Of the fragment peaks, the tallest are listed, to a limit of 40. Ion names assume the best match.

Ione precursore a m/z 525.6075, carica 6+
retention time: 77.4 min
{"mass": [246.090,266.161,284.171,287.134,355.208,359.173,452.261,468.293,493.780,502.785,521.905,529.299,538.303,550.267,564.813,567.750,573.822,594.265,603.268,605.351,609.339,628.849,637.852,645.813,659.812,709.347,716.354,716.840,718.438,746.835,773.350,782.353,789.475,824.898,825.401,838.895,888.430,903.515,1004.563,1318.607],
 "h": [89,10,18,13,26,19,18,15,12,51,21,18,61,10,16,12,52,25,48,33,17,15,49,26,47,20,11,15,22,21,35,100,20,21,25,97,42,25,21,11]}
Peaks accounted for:
y2 +HK: 284.171
y3 +A: 355.208
y4 +I: 468.293
y5 +H: 605.351
y6 +L: 718.438
y7 +A: 789.475
y8 +N: 903.515
y8++: 452.261
y9 +T: 1004.563
y9++: 502.785
y10++ +A: 538.303
y11++ +A: 573.822
y12++ +A: 609.339
y13++ +G: 637.852
b2 +MN: 246.090
b3 +I: 359.173
b13++: 746.835
b14++ +A: 782.353
b14+++: 521.905
b15++ +I: 838.895
b16++ +V: 888.430
y2-H2O: 266.161
y9-H2O++: 493.780
y10-H2O++: 529.299
y11-H2O++: 564.813
y13-H2O++: 628.849
b14-H2O++: 773.350
int ATN: 287.134
Peptide call: MNIPVFHDDQHGTAIVVGAAATNALHIAHK
Posterior probability: 99%
Mods: none
Theoretical neutral mass: 3147.6036 Da
Mass error: -0.7 ppm
Intensity explained: 77%
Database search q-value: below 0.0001
Protein: Malate dehydrogenase (Oxaloacetate-decarboxylating) (NADP(+))., Phosphate acetyltransferase (Pden_2224, A1B472)
Residues: 158-187
Taxon: Paracoccus denitrificans
Order taken from the database: M1-N2, P4-T13, H29-K30

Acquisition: This one is from Paracoccus denitrificans SD1. Sample conditions: material: cells. The digestion used trypsin. The mass spectrometer used was Orbitrap Exploris 480, with HCD as the fragmentation method.